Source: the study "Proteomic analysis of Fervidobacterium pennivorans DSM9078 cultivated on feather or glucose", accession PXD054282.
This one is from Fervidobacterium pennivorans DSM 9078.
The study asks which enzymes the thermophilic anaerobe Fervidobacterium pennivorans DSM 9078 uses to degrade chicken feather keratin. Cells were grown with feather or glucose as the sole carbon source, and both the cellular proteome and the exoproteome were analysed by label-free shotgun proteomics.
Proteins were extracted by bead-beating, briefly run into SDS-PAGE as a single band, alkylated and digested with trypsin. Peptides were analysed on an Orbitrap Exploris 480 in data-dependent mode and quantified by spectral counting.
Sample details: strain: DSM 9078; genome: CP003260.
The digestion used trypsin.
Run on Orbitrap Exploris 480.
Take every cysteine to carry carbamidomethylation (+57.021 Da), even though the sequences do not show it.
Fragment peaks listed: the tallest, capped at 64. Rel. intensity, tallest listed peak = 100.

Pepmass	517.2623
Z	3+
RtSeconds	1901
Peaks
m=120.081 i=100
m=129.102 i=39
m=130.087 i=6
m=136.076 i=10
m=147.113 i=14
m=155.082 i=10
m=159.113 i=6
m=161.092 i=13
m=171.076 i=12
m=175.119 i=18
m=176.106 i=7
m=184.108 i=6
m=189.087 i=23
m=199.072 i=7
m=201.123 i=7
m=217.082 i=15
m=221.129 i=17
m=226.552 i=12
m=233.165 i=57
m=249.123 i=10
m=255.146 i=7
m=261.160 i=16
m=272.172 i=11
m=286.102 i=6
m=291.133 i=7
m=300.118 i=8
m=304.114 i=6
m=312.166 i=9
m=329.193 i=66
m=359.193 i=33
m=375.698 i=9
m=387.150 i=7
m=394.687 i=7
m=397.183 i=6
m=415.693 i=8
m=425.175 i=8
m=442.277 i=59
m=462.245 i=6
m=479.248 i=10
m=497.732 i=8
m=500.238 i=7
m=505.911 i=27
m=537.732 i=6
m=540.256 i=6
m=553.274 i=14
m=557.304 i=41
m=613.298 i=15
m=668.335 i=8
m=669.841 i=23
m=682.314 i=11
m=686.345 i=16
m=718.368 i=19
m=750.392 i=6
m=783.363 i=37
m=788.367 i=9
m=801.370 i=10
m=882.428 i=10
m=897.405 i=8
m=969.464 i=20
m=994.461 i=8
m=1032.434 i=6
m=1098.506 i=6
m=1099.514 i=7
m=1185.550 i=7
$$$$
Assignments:
ion	m/z
y1	175.119
a2	184.108
y2-NH3	255.146
y2	272.172
y3-NH3	312.166
y3	329.193
y4	442.277
y13+++	479.248
y9-H2O++	497.732
y5	557.304
y11++	613.298
y6-H2O	668.335
y12++	669.841
y6	686.345
y13++	718.368
y7-H2O	783.363
y7	801.370
y8-H2O	897.405
y9-H2O	994.461
Possible identities:
- NPLRGPNDEDIGPR, probability 0.99
Chemical formula: C64H104N22O23; Monoisotopic mass: 1548.7645 Da; Precursor error: +0.4 ppm; From protein: Purine nucleoside phosphorylase (Ferpe_0787, H9UBL1); Residues: 137-150; Taxon: Fervidobacterium pennivorans; Neutral mass: 1548.765 Da; Stretches of unproven order: R4-N7
Looks chimeric with: LFTSESVTEGHPDK, 3+, precursor 516.25. Ions: y1 147.113, b2 261.160, y3 359.193, y5 553.274, y6 682.314, y8 882.428, y9 969.464, y10 1098.506